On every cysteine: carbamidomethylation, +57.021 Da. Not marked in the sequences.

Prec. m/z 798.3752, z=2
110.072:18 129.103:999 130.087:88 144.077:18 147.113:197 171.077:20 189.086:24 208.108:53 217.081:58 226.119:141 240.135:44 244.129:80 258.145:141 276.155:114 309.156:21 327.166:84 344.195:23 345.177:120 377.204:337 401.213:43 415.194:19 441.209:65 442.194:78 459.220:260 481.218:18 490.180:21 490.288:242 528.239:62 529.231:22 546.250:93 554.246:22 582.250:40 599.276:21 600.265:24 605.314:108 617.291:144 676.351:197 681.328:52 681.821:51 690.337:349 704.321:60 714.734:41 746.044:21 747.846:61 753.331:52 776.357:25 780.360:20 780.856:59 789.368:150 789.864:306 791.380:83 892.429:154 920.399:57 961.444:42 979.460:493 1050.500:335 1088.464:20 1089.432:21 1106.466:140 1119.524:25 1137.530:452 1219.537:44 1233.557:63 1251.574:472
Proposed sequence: TDKNSASTDADITEK (prob. 0.99)
Modifications: none
Chemical formula: C63H106N18O30
Calculated mass: 1594.7322 Da
Error: +2.3 ppm
Backbone bonds with an ion: 14 of 14
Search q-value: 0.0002
Taxon: Plasmodium falciparum
Neutral mass: 1594.736 Da
Fragment ions:
129.103 → y1-H2O
130.087 → y1-NH3
147.113 → y1
189.086 → a2
217.081 → b2
244.129 → int DK
258.145 → y2-H2O
276.155 → y2
327.166 → b3-H2O
345.177 → b3
377.204 → y3
401.213 → int KNSA
441.209 → b4-H2O
442.194 → b4-NH3
459.220 → b4
490.288 → y4
528.239 → b5-H2O
529.231 → b5-NH3
546.250 → b5
599.276 → b6-H2O
600.265 → b6-NH3
605.314 → y5
617.291 → b6
676.351 → y6
681.328 → y13-H2O²⁺
681.821 → y13-NH3²⁺
690.337 → y13²⁺
704.321 → b7
747.846 → y14²⁺
789.368 → p-H2O²⁺
789.864 → p-NH3²⁺
791.380 → y7
892.429 → y8
920.399 → b9
961.444 → y9-H2O
979.460 → y9
1050.500 → y10
1089.432 → b11-NH3
1106.466 → b11
1119.524 → y11-H2O
1137.530 → y11
1219.537 → b12
1233.557 → y12-H2O
1251.574 → y12

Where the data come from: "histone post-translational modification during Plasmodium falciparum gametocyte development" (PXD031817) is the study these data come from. Sample origin: Plasmodium falciparum 3D7. The study characterizes histone post-translational modifications in Plasmodium falciparum gametocytes across development. Histones were extracted from early (day 4, stage II), middle (day 8, stage III-IV) and late (day 12, stage V) gametocytes and analysed by mass spectrometry. Recorded for this sample: strain: 3D7; material: gametocytes; extract: acid-extracted histones, in-gel digest. The digest was prepared with trypsin. The mass spectrometer used for acquisition was Q Exactive Plus.